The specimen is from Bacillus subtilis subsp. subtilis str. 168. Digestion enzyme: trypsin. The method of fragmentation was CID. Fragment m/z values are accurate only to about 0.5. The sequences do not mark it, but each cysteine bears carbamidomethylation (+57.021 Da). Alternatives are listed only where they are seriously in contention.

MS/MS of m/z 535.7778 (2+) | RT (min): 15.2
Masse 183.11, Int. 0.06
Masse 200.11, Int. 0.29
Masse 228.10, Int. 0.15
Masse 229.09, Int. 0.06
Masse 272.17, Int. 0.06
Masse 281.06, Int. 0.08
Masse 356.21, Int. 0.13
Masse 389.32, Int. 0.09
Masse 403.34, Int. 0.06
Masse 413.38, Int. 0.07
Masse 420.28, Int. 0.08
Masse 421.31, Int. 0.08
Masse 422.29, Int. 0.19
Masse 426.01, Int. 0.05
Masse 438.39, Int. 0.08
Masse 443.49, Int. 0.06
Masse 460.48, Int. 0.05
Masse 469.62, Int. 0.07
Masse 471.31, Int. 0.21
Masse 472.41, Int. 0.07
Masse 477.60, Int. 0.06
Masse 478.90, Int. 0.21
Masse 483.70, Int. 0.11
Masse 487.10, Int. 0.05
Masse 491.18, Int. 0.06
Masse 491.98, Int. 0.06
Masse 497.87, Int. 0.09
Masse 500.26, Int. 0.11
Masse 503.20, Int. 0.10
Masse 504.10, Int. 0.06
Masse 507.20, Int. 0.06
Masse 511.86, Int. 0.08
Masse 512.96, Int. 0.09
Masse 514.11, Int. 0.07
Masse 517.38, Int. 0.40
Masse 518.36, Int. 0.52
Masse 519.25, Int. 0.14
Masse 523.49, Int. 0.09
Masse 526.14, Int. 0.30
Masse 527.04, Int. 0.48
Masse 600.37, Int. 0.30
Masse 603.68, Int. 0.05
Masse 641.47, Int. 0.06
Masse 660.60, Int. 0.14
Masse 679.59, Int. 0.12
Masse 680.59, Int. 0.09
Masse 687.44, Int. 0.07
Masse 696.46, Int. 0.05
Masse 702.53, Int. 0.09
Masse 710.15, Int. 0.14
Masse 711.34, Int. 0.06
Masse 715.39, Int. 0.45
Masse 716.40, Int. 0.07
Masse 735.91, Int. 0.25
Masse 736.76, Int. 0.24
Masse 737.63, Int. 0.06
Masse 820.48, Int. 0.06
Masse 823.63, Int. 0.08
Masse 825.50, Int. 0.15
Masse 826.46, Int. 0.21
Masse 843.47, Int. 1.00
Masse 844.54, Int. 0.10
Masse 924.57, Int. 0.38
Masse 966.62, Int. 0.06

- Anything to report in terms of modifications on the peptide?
  No, there is none to report.

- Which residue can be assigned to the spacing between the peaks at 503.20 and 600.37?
  Delta = 97.17; match: proline (P) (residue mass 97.05).

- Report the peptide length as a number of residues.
  Residue count: 9.

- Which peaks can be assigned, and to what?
  a2+ 200.11; b2+ 228.10; b3+ 356.21; y7++ 422.29; b4+ 471.31; b4+ iso1 472.41; y8++ 478.90; y4+ 503.20; precursor-H2O++ 527.04; y5+ 600.37; b6+ 696.46; y6+ 715.39; y6+ iso1 716.40; b7+ 825.50; y7-NH3+ 826.46; y7+ 843.47; y7+ iso1 844.54; b8+ 924.57

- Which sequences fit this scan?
  NIQDPKEVQ 99%

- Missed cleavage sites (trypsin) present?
  missed=1; after K6.

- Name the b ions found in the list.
  b2, b3, b4, b6, b7 and b8.